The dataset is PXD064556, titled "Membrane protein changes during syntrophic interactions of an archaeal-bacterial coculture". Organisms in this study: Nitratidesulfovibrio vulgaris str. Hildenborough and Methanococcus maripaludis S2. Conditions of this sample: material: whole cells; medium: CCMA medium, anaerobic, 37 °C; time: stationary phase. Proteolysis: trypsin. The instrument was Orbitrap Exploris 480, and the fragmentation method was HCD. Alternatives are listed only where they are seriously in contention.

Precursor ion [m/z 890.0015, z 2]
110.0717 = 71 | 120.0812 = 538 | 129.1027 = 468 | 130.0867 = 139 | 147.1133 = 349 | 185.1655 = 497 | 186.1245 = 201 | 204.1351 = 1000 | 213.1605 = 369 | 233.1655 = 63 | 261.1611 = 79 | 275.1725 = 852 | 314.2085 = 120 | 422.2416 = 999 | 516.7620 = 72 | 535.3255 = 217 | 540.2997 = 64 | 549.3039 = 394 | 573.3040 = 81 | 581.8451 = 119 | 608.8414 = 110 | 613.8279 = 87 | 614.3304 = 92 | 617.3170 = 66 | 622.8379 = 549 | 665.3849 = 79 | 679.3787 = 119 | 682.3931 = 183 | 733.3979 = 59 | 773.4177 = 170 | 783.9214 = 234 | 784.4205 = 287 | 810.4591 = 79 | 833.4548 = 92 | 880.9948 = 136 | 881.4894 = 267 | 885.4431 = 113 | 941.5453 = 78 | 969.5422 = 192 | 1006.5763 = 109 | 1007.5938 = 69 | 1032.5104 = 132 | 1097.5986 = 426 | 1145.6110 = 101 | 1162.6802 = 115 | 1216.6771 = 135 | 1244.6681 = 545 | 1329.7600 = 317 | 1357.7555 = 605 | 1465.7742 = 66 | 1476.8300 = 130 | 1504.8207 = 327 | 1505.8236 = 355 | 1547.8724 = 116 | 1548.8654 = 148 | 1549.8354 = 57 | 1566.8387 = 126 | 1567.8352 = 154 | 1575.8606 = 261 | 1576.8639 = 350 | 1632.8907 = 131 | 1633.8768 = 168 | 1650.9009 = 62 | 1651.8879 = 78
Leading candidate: LVTSTDRPVQFIFAGK
Estimated probability: 99%
Elemental formula: C82H131N21O23; Mass error: +8.9 ppm; Explained intensity: 92%; Bonds covered: 12 of 15; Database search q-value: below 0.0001; Source protein: glycogen phosphorylase (DVU_2349, Q729K1); Protein positions: 526-541; Protein's organism: Nitratidesulfovibrio vulgaris; Residues the ladder does not order: S4-D6, P8-V9
Fragment ions: Imm-F (120.0812), y1-H2O (129.1027), y1-NH3 (130.0867), y1 (147.1133), a2 (185.1655), y2-H2O (186.1245), y2 (204.1351), b2 (213.1605), internal FI-CO (233.1655), internal FI (261.1611), y3 (275.1725), b3 (314.2085), y4 (422.2416), y5 (535.3255), b10-H2O++ (540.2997), b10++ (549.3039), y10++ (581.8451), b11-H2O++ (613.8279), b11-NH3++ (614.3304), b6 (617.3170), b11++ (622.8379), b12++ (679.3787), y6 (682.3931), y13++ (733.3979), b7 (773.4177), y14++ (783.9214), y14++ isotope (784.4205), y7 (810.4591), y15++ (833.4548), p-H2O++ (880.9948), p-NH3++ (881.4894), a9 (941.5453), b9 (969.5422), y9 (1006.5763), b10 (1097.5986), y10 (1162.6802), a11 (1216.6771), b11 (1244.6681), a12 (1329.7600), b12 (1357.7555), y13 (1465.7742), a13 (1476.8300), b13 (1504.8207), b13 isotope (1505.8236), a14 (1547.8724), a14 isotope (1548.8654), y14 (1566.8387), y14 isotope (1567.8352), b14 (1575.8606), b14 isotope (1576.8639), b15 (1632.8907)